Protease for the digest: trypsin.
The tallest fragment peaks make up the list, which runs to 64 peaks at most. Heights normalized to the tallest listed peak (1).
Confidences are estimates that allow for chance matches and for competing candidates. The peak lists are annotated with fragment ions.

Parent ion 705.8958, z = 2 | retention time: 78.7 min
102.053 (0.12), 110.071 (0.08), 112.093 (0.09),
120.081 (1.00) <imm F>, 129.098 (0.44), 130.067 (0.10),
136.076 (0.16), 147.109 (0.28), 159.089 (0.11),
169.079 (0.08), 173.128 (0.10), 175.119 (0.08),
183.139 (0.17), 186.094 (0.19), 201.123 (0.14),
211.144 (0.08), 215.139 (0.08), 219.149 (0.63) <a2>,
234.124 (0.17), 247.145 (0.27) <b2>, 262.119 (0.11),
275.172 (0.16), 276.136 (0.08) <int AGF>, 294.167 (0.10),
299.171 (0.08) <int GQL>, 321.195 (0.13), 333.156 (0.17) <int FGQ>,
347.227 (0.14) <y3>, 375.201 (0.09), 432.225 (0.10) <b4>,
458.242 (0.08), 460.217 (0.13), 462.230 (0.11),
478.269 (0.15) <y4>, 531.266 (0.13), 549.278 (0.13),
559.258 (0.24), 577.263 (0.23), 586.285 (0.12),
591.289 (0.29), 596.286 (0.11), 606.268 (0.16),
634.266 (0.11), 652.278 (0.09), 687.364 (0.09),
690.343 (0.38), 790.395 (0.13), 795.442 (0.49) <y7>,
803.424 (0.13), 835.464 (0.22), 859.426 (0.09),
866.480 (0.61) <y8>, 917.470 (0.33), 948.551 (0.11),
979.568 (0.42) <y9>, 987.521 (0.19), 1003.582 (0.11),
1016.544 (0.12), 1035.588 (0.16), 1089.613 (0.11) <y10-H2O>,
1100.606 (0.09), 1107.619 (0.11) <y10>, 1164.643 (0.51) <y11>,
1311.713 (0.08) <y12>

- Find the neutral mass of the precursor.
  1409.777 Da; that is (m/z − 1.00728) times 2.

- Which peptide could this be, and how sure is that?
  VFGQLAGFLMSIK
Estimated confidence: 0.99
Also possible: none in contention

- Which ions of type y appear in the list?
  y3, y4, y7, y8, y9, y10, y11 and y12.

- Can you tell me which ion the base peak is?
  What appears at m/z 120.081 is imm F, namely the immonium ion of phenylalanine.

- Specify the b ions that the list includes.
  b2 and b4.